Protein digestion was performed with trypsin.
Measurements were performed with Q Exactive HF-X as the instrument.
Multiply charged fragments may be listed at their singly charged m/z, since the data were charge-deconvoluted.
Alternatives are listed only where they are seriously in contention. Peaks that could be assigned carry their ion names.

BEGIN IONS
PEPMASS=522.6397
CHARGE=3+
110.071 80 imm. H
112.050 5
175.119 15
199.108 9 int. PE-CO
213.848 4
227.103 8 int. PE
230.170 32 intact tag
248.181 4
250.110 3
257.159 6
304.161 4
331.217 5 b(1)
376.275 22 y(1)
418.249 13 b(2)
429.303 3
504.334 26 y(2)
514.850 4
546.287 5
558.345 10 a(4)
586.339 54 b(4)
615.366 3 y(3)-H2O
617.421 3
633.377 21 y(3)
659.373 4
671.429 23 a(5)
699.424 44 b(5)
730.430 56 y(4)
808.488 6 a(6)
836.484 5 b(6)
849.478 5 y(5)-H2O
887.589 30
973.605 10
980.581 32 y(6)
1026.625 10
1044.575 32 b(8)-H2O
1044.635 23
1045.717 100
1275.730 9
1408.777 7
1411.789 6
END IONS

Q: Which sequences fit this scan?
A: (tmt)-TSPALHPEQK(tmt)
Est. probability: 99%